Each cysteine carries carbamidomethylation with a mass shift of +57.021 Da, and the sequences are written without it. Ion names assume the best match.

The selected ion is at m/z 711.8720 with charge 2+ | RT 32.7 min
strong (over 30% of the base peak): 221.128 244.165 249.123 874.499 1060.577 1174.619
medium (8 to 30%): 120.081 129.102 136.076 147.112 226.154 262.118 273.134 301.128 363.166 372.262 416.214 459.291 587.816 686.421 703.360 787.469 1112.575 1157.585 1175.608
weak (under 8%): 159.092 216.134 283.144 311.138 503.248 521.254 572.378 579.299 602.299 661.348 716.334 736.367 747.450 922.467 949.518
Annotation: {"y1 +K": 147.112, "y2 +P": 244.165, "y3 +K": 372.262, "y4 +S": 459.291, "y5 +L": 572.378, "y6 +N": 686.421, "y7 +T": 787.469, "y8 +S": 874.499, "y9 +W": 1060.577, "y10 +N": 1174.619, "y10^2": 587.816, "y11^2 +F": 661.348, "b2 +TF": 249.123, "b3 +N": 363.166, "y1-H2O": 129.102, "y2-H2O": 226.154, "y10-NH3": 1157.585, "y10-NH3^2": 579.299, "a2": 221.128, "precursor-NH3^2": 703.360, "int. SK": 216.134, "int. FN": 262.118, "int. NW-CO": 273.134, "int. NW": 301.128, "int. STNL": 416.214, "F immonium": 120.081, "W immonium": 159.092}
Candidate: TFNWSTNLSKPK, 99%
Monoisotopic mass: 1421.7303 Da
Matched intensity: 87%
Neutral mass: 1421.729 Da
Order taken from the database: none

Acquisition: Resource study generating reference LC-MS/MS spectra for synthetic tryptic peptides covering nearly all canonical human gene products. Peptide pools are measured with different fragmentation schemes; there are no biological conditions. Conditions of this sample: run type: standard. Fragmentation by HCD. The sample consists of synthetic peptides.